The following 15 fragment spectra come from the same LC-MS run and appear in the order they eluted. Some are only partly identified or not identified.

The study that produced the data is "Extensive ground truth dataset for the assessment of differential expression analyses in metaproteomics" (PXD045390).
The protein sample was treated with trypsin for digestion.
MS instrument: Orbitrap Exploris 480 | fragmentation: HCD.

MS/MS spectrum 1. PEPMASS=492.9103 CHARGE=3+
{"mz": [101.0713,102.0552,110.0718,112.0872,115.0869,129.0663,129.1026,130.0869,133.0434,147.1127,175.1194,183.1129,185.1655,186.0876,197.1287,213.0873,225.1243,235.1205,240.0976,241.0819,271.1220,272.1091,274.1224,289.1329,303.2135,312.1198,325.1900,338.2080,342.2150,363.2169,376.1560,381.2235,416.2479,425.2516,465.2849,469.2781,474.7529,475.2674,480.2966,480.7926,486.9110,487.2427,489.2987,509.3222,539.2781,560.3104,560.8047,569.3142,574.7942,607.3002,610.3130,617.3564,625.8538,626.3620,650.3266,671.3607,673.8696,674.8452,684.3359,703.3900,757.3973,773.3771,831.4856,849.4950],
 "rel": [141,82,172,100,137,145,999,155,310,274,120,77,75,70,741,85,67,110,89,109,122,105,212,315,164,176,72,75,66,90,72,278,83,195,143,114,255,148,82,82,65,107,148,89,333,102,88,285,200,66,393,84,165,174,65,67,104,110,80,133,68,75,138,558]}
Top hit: QEAAEAARPYSQR (confidence 99%)
Peak assignments: 610.31 is y11 2+ | 539.28 is y9 2+ | 474.75 is y8 2+ | 574.79 is y10 2+ | 312.12 is b3-NH3 | 101.07 is a1 | 175.12 is y1 | 241.08 is b2-NH3 | 487.24 is prec-H2O 3+ M+1 | 112.09 is Imm-R-NH3 | 240.10 is b2-H2O | 102.06 is Imm-E | 486.91 is prec-H2O 3+ | 650.33 is y5

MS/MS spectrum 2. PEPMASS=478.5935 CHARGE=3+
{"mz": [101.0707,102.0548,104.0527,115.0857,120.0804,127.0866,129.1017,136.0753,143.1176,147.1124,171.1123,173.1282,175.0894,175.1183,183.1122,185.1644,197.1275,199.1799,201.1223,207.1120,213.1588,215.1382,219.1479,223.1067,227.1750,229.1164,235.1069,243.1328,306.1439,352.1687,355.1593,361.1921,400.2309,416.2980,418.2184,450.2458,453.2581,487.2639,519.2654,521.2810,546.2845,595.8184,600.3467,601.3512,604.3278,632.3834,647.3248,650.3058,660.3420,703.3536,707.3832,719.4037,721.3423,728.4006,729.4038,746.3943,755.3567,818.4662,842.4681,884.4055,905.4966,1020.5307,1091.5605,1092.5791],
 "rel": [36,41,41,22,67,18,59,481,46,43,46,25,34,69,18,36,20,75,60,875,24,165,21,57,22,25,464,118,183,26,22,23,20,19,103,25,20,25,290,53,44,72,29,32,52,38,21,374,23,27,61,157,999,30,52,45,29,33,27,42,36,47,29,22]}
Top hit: LEVADSVSSELRK picked at isotope +1 (confidence 90%)
Peak assignments: 215.14 is a2 | 719.40 is y6 | 243.13 is b2 | 595.82 is y11 2+ | 129.10 is y1-H2O | 1020.53 is y9 | 546.28 is y10 2+ | 147.11 is y1 | 102.05 is Imm-E | 632.38 is y5 | 905.50 is y8 | 818.47 is y7 | 1091.56 is y10 | 660.34 is y12 2+ | 453.26 is y8 2+ | 416.30 is y3

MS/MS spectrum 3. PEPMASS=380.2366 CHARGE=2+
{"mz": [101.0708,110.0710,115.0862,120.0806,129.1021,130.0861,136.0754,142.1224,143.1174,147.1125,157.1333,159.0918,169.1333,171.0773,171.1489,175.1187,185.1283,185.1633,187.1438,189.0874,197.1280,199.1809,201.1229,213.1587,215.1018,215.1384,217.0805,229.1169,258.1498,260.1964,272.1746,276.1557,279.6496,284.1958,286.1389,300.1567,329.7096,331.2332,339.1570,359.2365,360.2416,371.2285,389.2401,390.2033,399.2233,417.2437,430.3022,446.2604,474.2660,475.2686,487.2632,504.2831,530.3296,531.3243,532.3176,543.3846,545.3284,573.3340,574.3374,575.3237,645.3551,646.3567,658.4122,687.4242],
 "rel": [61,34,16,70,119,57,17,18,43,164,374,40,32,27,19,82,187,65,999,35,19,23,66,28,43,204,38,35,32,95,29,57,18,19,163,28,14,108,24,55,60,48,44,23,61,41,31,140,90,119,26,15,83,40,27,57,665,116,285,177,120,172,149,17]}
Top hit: TLVDALK (confidence 90%)
Peak assignments: 187.14 is a2 | 545.33 is y5 | 157.13 is AL-CO internal | 215.14 is b2 | 185.13 is AL internal | 147.11 is y1 | 286.14 is VDA internal | 658.41 is y6 | 446.26 is y4 | 129.10 is y1-H2O | 331.23 is y3 | 260.20 is y2 | 185.16 is LV-CO internal | 399.22 is LVDA internal | 130.09 is y1-NH3 | 371.23 is prec-H2O 2+ | 215.10 is VD internal | 213.16 is LV internal | 300.16 is DAL internal | 197.13 is b2-H2O | 329.71 is y6 2+

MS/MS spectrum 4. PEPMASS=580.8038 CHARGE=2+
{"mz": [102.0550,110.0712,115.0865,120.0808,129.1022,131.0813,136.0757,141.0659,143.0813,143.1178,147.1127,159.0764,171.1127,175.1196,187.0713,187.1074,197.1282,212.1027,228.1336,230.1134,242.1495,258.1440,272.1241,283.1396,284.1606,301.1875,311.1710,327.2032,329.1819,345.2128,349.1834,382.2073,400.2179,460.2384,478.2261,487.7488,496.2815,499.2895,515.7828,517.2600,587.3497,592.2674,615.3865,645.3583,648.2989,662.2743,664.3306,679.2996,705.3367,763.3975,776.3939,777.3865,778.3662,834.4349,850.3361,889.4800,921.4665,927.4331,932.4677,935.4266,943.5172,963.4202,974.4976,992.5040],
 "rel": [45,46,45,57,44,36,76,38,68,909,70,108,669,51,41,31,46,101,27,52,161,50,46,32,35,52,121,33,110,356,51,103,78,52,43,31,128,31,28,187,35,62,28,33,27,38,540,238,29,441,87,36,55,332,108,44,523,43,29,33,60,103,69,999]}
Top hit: AAELMQADLAK (confidence 25%); else ADSGEILIEGR picked at isotope +1 (confidence 10%)
Peak assignments, assuming the first: 776.39 is y7 | 147.11 is y1 | 143.08 is b2 | 272.12 is b3 | 115.09 is a2 | 102.06 is Imm-E | 889.48 is y8 | 129.10 is y1-H2O | 645.36 is y6 | 499.29 is y5-H2O

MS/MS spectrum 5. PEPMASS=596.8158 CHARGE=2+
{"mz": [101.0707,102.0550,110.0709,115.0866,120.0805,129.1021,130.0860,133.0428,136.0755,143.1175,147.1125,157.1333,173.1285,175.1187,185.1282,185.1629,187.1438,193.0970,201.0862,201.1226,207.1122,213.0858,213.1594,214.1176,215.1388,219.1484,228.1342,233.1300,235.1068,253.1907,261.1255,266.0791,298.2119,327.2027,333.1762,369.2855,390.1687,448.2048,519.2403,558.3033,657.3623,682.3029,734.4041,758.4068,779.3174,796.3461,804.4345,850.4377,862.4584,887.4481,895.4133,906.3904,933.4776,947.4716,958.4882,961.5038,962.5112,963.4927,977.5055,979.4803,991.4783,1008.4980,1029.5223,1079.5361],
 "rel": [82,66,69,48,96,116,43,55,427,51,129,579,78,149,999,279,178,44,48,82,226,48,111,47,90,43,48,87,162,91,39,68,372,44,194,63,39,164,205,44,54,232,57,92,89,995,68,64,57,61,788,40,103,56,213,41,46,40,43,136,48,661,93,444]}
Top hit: IALVNYADGEK (confidence 99%)
Peak assignments: 185.13 is b2 | 796.35 is y7 | 895.41 is y8 | 1008.50 is y9 | 157.13 is a2 | 1079.54 is y10 | 136.08 is Imm-Y | 298.21 is b3 | 185.16 is LV-CO internal | 682.30 is y6 | 207.11 is YA-CO internal | 519.24 is y5 | 333.18 is y3 | 448.20 is y4 | 235.11 is YA internal | 147.11 is y1 | 129.10 is y1-H2O | 213.16 is LV internal | 779.32 is y7-NH3 | 102.06 is Imm-E | 657.36 is b6-NH3 | 991.48 is y9-NH3 | 214.12 is VN internal | 327.20 is LVN internal | 130.09 is y1-NH3

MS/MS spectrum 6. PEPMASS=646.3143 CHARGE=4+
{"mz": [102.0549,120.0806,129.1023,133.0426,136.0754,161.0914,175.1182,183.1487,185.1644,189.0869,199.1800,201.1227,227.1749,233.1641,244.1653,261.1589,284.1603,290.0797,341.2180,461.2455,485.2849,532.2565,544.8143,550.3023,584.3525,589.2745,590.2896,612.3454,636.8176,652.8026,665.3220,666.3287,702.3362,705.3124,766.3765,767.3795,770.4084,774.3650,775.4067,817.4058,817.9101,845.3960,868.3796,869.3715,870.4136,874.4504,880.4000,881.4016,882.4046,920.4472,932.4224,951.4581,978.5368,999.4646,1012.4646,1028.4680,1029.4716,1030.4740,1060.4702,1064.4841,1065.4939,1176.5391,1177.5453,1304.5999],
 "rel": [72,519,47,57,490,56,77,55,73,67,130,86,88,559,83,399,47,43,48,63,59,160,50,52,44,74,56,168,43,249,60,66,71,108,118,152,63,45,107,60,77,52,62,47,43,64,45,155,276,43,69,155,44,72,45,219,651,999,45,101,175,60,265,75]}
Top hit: VREAGVYC[Carbamidomethyl]EIVPFQSAEEGFHR picked at isotope +2 (confidence 90%)
Peak assignments: 120.08 is b2-NH3 2+ | 136.08 is Imm-Y | 652.80 is y11 2+ | 1065.49 is b9 M+1 | 612.35 is b6 | 775.41 is b7 | 1064.48 is b9 | 175.12 is y1 | 1304.60 is y11 | 102.05 is Imm-E | 702.34 is y12 2+ | 932.42 is y8 | 133.04 is Imm-C(cam) | 845.40 is y7 | 1060.47 is y9 | 584.35 is a6

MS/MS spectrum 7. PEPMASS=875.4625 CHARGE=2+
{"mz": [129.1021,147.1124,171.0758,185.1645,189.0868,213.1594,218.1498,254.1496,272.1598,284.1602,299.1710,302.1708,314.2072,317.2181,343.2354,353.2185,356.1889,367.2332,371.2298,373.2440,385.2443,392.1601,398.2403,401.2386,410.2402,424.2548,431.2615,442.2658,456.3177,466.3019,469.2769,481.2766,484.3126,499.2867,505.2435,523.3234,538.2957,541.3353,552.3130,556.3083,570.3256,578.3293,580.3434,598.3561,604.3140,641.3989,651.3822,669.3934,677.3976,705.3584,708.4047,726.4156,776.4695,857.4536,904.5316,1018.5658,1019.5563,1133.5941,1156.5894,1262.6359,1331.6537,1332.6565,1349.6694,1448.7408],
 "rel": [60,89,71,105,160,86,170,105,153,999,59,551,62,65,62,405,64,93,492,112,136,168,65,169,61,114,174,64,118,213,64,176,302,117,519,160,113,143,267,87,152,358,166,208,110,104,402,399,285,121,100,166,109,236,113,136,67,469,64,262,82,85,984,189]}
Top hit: STLVSEN[Deamidated]NQVVFNVAK (confidence 70%); else STLVSENN[Deamidated]QVVFNVAK (confidence 20%)
Peak assignments, assuming the first: 284.16 is b3-H2O | 1349.67 is y12 | 302.17 is b3 | 1133.59 is y10 | 578.33 is y5 | 677.40 is y6 | 1262.64 is y11 | 1448.74 is y13 | 431.26 is y4 | 218.15 is y2 | 401.24 is b4 | 189.09 is b2 | 1018.57 is y9 | 904.53 is y8 | 373.24 is a4 | 776.47 is y7 | 185.16 is LV-CO internal | 147.11 is y1 | 213.16 is LV internal | 1332.66 is y12-H2O M+1 | 1331.65 is y12-H2O | 171.08 is b2-H2O | 317.22 is y3 | 314.21 is TLV internal | 129.10 is y1-H2O

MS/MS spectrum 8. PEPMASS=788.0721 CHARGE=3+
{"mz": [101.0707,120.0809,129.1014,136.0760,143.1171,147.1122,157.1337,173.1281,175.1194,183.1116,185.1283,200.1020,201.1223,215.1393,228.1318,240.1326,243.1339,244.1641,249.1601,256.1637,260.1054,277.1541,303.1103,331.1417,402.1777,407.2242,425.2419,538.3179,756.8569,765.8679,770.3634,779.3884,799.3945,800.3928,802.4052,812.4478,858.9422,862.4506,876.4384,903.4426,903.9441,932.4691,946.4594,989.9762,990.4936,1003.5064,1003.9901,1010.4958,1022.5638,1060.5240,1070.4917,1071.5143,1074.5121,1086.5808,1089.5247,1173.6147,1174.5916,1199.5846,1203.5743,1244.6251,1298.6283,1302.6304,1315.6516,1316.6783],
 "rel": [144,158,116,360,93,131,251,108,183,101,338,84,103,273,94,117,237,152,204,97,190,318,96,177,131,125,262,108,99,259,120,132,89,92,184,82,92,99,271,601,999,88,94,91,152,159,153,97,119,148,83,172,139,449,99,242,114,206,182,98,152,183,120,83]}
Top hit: LAAQDFLTTVVEQDNNK[Carbamidomethyl]TAAR (confidence 65%)
Peak assignments: 185.13 is b2 | 157.13 is a2 | 802.41 is y14 2+ | 1302.63 is y11 | 175.12 is y1 | 1203.57 is y10 | 120.08 is Imm-F | 101.07 is Imm-Q | 1074.51 is y9 | 407.22 is y7-H2O 2+ | 1089.52 is y19 2+ | 256.16 is b3 | 946.46 is y8 | 858.94 is y15 2+ | 989.98 is y17 2+ | 932.47 is y16 2+

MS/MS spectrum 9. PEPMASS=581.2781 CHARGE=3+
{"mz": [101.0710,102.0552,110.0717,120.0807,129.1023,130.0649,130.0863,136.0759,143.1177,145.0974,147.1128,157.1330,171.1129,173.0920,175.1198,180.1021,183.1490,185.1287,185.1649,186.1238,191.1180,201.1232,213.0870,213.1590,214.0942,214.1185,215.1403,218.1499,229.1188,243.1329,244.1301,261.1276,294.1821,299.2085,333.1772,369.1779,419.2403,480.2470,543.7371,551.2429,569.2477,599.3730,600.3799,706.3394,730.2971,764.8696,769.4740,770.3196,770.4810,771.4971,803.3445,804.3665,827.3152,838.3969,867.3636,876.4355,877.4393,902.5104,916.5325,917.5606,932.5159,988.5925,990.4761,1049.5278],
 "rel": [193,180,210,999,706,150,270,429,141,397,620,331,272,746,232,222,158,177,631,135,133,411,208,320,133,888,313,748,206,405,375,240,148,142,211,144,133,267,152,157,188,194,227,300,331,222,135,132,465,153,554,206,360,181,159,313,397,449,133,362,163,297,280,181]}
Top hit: GGVLEVTLENPEFDAK with an aluminium ion in place of three protons (+23.958 Da) (unlocalised) (confidence 40%)
Peak assignments: 120.08 is Imm-F | 214.12 is b3 | 218.15 is y2 | 129.10 is y1-H2O | 147.11 is y1 | 201.12 is y2-NH3 | 827.32 is y7-NH3 | 730.30 is y6 | 130.09 is y1-NH3 | 480.25 is y4 | 333.18 is y3 | 102.06 is Imm-E | 543.74 is y9 2+ | 186.12 is a3

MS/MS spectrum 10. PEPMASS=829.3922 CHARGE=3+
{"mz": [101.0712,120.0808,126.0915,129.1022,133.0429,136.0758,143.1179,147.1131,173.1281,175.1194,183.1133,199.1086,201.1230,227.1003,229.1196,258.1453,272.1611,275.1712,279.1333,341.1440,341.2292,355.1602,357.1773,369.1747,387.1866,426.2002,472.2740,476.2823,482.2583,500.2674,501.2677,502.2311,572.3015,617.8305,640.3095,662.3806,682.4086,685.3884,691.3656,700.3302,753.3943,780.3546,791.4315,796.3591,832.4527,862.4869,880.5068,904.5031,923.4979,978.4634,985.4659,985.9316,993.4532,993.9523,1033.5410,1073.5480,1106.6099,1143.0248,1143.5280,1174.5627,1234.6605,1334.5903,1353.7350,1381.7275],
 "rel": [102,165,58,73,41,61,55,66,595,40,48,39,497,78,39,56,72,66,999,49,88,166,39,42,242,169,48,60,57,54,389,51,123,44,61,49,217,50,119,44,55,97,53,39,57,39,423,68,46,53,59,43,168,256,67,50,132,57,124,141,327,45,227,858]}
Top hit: TVADIPGVDGPSYC[Carbamidomethyl]AEFLAPEQK, carrying a sodium ion in place of a proton (+21.982 Da) at an undetermined site (confidence 40%)
Peak assignments: 173.13 is a2 | 201.12 is b2 | 501.27 is y4 | 993.95 is y18 2+ | 387.19 is b4 | 426.20 is APEQ internal | 355.16 is PEQ internal | 120.08 is Imm-F | 1174.56 is y10-H2O | 1143.53 is y21 2+ | 572.30 is y5 | 101.07 is Imm-Q | 129.10 is y1-H2O | 272.16 is b3 | 147.11 is y1 | 275.17 is y2 | 136.08 is Imm-Y | 832.45 is y7 | 482.26 is b5-H2O | 258.15 is y2-NH3 | 500.27 is b5 | 685.39 is y6 | 183.11 is b2-H2O | 472.27 is a5 | 369.17 is b4-H2O | 133.04 is Imm-C(cam)

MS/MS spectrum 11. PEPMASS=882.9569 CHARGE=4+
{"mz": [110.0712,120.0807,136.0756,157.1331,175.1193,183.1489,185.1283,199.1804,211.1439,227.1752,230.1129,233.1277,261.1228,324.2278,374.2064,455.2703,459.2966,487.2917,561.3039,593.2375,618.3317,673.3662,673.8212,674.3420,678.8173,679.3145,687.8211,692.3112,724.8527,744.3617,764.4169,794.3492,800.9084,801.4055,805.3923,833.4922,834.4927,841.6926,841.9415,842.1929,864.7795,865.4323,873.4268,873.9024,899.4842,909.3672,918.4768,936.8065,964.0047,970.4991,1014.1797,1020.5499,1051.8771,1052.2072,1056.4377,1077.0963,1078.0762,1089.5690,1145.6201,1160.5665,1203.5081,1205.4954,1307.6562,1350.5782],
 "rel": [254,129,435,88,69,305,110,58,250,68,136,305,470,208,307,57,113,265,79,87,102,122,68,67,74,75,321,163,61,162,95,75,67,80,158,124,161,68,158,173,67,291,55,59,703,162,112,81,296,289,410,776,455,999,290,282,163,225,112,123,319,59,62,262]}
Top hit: YPILMTTDNSTHILEPIAQIYARPDEQLAGR picked at isotope +2 (confidence 90%)
Peak assignments: 1052.21 is y28 3+ M+1 | 1020.55 is y18 2+ | 899.48 is y16 2+ | 261.12 is b2 | 1051.88 is y28 3+ | 136.08 is Imm-Y | 1014.18 is y27 3+ | 687.82 is b12 2+ | 374.21 is b3 | 233.13 is a2 | 183.15 is PI-CO internal | 964.00 is y17 2+ | 865.43 is b15 2+ | 970.50 is b17 2+ | 1077.10 is y19 2+ | 487.29 is b4 | 110.07 is Imm-H | 211.14 is PI internal | 1089.57 is y29 3+ | 324.23 is PIL internal | 744.36 is b13 2+ | 841.94 is y15-H2O 2+ | 673.37 is y6 | 459.30 is a4 | 1145.62 is y20 2+ | 185.13 is IA internal | 618.33 is b5 | 157.13 is IA-CO internal | 936.81 is y25 3+ | 801.41 is b14 2+ M+1 | 679.31 is b12-NH3 2+ | 678.82 is b12-H2O 2+ | 175.12 is y1 | 227.18 is IL internal | 841.69 is y30 4+ | 864.78 is y23 3+ | 800.91 is b14 2+ | 199.18 is IL-CO internal | 455.27 is PILM internal

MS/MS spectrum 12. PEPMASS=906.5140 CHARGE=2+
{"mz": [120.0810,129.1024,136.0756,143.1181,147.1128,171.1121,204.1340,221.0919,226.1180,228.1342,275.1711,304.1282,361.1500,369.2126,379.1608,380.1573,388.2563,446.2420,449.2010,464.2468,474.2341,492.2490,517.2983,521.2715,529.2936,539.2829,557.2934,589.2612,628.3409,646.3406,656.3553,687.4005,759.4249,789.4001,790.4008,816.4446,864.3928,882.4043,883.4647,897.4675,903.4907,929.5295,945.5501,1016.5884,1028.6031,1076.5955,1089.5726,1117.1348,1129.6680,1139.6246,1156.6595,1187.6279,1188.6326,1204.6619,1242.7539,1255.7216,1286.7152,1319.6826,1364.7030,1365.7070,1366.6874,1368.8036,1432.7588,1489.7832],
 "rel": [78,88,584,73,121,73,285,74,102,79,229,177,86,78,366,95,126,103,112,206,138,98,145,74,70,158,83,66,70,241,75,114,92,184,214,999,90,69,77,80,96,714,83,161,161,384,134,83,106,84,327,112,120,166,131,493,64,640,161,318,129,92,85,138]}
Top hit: TSGPTIVQVLEGEGAILK (confidence 90%)
Peak assignments: 816.44 is y8 | 929.53 is y9 | 1255.72 is y12 | 1156.66 is y11 | 1028.60 is y10 | 539.28 is b6-H2O | 147.11 is y1 | 687.40 is y7 | 1368.80 is y13 | 129.10 is y1-H2O | 1139.62 is y11-NH3 | 557.29 is b6 | 369.21 is GPTI internal | 656.36 is b7 | 529.29 is a6

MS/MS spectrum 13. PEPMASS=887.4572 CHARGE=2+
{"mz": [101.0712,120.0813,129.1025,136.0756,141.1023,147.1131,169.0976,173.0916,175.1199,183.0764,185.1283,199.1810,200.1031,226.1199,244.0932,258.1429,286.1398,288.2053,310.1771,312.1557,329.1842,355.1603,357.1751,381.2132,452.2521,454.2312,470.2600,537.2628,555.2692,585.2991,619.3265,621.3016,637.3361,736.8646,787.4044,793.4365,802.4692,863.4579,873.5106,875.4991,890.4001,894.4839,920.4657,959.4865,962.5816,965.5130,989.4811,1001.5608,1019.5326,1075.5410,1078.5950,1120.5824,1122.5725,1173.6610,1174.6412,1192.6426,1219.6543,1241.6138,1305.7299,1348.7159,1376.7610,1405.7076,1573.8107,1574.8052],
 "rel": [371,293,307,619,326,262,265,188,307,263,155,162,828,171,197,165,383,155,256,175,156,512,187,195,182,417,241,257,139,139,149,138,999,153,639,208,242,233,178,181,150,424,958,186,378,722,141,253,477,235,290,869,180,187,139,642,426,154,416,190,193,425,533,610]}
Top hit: AQPAGEVTVGMIAEMLR picked at isotope +1 (confidence 99%)
Peak assignments: 920.47 is y8 | 1120.58 is y10 | 200.10 is b2 | 787.40 is y15 2+ | 1574.81 is y15 M+1 | 1573.81 is y15 | 355.16 is PAGE internal | 1019.53 is y9 | 1219.65 is y11 | 1405.71 is y13 | 454.23 is PAGEV internal | 286.14 is GEV internal | 101.07 is Imm-Q | 175.12 is y1 | 183.08 is b2-NH3 | 863.46 is y7 | 1348.72 is y12 | 357.18 is AGEV internal | 226.12 is PAG internal | 258.14 is TVG internal | 288.21 is y2 | 619.33 is y5

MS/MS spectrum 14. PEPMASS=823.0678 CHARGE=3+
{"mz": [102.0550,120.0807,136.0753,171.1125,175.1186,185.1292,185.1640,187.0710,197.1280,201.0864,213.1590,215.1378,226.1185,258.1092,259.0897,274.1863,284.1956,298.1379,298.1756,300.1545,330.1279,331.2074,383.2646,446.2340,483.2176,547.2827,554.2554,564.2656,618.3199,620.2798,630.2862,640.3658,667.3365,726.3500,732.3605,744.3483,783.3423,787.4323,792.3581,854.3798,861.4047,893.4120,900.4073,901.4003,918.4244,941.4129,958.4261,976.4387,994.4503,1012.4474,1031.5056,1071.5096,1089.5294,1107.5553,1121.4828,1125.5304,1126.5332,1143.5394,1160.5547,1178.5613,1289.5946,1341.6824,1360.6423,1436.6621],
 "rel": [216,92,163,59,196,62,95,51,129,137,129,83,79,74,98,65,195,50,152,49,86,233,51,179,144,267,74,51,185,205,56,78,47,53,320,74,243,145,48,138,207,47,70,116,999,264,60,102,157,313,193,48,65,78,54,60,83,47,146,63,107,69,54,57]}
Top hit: LTTPEAMSYLAEELGENATN[Deamidated]GVR (confidence 90%)
Peak assignments: 918.42 is y9 | 732.36 is y7 | 547.28 is y5 | 331.21 is y3 | 102.06 is Imm-E | 861.40 is y8 | 175.12 is y1 | 1031.51 is y10 | 618.32 is y6 | 446.23 is y4 | 136.08 is Imm-Y | 994.45 is b9 | 298.18 is b3-H2O | 1160.55 is y11 | 201.09 is EA internal | 197.13 is b2-H2O | 901.40 is y9-NH3 | 1289.59 is y12 | 976.44 is b9-H2O | 259.09 is EE internal | 330.13 is AEE internal | 215.14 is b2 | 744.35 is b7 | 900.41 is y9-H2O | 1089.53 is b10-H2O | 274.19 is y2 | 1178.56 is b11 | 185.13 is LA internal | 171.11 is LG internal | 1436.66 is b13 | 1360.64 is y13 | 726.35 is b7-H2O | 187.07 is GE internal | 298.14 is PEA internal | 300.15 is TTP internal

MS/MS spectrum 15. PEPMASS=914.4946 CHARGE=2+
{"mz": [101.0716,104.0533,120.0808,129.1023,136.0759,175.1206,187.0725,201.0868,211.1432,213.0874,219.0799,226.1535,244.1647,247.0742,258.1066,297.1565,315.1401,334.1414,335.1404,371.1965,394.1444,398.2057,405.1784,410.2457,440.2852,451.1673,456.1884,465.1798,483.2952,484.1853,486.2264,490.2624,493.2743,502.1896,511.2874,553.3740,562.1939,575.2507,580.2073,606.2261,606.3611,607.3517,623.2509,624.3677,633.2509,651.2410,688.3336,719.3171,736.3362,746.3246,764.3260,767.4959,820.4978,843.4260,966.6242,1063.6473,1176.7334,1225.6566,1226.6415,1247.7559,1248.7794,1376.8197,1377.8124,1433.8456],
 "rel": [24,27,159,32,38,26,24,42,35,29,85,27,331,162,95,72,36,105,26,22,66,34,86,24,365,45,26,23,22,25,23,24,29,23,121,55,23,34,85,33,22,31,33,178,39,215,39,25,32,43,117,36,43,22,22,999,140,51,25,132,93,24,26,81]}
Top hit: DMFGEALPAQTLIPVPK picked at isotope +1 (confidence 99%)
Peak assignments: 1063.65 is y10 | 440.29 is y4 | 244.16 is y2 | 651.24 is b6 | 624.37 is PAQTLI internal | 247.07 is b2 | 120.08 is Imm-F | 1176.73 is y11 | 1247.76 is y12 | 511.29 is PAQTL internal | 764.33 is b7 | 334.14 is FGE internal | 258.11 is GEA internal | 405.18 is FGEA internal | 580.21 is b5 | 219.08 is a2 | 1433.85 is y14 | 297.16 is PAQ internal | 394.14 is b3 | 553.37 is y5 | 451.17 is b4 | 746.32 is b7-H2O | 201.09 is EA internal | 767.50 is y7 | 211.14 is LP internal | 398.21 is PAQT internal | 623.25 is a6 | 736.34 is a7 | 129.10 is y1-H2O | 226.15 is y2-H2O | 104.05 is Imm-M | 1377.81 is y13 M+1 | 1376.82 is y13 | 187.07 is GE internal | 101.07 is Imm-Q | 562.19 is b5-H2O | 465.18 is MFGE internal